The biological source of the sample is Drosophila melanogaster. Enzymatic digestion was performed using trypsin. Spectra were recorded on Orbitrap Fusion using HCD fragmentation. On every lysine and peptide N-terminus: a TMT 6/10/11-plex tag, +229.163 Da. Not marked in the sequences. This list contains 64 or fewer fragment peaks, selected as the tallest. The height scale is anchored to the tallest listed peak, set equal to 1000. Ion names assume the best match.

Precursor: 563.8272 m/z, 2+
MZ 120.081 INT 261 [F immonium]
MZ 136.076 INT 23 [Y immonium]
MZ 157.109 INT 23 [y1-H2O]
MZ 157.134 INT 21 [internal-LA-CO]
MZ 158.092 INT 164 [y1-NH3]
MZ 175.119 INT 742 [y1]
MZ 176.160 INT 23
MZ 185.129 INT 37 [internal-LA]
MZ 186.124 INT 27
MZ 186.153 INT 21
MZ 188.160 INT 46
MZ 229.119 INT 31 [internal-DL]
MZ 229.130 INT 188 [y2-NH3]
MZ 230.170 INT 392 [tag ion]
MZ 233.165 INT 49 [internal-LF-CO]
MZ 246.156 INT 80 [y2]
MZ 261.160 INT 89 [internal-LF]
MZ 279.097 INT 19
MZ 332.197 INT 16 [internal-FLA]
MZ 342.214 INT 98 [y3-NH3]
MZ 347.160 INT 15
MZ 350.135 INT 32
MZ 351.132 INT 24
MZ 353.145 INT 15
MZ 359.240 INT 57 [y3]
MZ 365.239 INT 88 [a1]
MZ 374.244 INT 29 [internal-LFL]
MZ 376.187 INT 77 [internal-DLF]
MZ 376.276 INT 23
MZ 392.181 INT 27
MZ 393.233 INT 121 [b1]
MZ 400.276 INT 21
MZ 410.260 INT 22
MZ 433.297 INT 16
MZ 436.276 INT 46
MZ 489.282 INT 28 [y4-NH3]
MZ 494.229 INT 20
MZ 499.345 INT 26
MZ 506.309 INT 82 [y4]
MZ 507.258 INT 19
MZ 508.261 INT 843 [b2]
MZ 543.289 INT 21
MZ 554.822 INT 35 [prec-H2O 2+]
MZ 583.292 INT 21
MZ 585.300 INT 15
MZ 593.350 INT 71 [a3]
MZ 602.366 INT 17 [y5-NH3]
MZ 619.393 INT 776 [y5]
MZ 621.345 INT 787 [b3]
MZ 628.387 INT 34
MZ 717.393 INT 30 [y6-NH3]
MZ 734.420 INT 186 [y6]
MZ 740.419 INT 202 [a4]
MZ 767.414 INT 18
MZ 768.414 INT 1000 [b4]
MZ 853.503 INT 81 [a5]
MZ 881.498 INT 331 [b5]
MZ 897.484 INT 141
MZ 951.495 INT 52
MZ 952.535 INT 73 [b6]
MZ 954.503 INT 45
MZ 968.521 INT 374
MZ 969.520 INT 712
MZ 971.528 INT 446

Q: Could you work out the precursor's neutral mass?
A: 1125.640 Da, where the mass equals 2 times (m/z − 1.00728).

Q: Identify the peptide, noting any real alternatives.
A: YDLFLAR [very high, 99%]

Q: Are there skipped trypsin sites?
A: The peptide contains none.

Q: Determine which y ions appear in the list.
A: y1, y2, y3, y4, y5 and y6.